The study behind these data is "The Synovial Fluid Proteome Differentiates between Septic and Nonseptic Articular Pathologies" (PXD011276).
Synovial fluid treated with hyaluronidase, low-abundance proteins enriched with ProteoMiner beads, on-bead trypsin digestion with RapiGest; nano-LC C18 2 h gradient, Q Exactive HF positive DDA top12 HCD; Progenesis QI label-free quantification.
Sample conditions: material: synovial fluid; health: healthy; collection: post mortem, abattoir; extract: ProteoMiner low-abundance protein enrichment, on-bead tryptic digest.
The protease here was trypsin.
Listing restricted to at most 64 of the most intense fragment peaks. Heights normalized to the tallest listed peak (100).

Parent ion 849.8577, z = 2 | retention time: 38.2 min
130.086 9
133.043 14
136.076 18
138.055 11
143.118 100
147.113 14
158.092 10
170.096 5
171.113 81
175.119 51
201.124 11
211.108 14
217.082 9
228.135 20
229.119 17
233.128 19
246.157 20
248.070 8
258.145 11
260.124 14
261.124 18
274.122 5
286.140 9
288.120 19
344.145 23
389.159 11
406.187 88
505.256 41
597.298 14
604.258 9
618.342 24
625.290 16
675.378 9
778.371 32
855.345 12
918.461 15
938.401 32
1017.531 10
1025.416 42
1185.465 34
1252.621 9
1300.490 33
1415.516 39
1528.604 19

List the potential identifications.
AVLDDC[+57.0215]SC[+57.0215]C[+57.0215]LVC[+57.0215]AR
Reliability: 99%

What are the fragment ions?
- 133.04: imm C(cam)
- 143.12: a2+
- 158.09: y1-NH3+
- 171.11: b2+
- 175.12: y1+
- 201.12: int. LD-CO
- 229.12: int. LD
- 246.16: y2+
- 248.07: int. C[+57.0215]S
- 274.12: int. C[+57.0215]L
- 344.15: int. LDD
- 389.16: y3-NH3+
- 406.19: y3+
- 505.26: y4+
- 618.34: y5+
- 778.37: y6+
- 938.40: y7+
- 1185.47: y9+
- 1300.49: y10+
- 1415.52: y11+
- 1528.60: y12+

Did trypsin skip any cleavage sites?
No.

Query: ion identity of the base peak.
m/z 143.118 represents a2+, namely the first 2 residues (AV), charge 1+, minus CO.